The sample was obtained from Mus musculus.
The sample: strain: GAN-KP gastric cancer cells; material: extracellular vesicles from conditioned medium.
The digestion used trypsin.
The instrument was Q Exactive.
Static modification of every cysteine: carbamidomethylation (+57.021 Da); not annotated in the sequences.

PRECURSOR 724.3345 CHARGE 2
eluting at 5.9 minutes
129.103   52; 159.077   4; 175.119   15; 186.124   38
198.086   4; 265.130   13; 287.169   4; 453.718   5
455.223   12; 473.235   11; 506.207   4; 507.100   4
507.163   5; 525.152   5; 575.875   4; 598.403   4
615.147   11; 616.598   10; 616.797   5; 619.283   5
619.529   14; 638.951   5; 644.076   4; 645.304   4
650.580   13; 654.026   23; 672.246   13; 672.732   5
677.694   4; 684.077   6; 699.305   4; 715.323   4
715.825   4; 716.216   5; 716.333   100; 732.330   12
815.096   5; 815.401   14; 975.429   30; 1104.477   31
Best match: GTGKECVPNSNER
Match probability: 99%
Precursor mass error: +1.6 ppm
Matched intensity: 59%
Backbone bonds with an ion: 8 of 12
From protein: Serotransferrin (TF, Q29443)
Organism: Bos taurus
Observed mass: 1446.654 Da
Matched peaks: y1 175.119, y5 619.283, y6 716.333, y7 815.401, y8 975.429, y9 1104.477, y10(2+) 616.797, y11(2+) 645.304, b2 159.077, b5 473.235, b7 732.330, y6-NH3 699.305, b3-H2O 198.086, b5-H2O 455.223, precursor-H2O(2+) 715.323, precursor-NH3(2+) 715.825, GK internal 186.124, TGK internal 287.169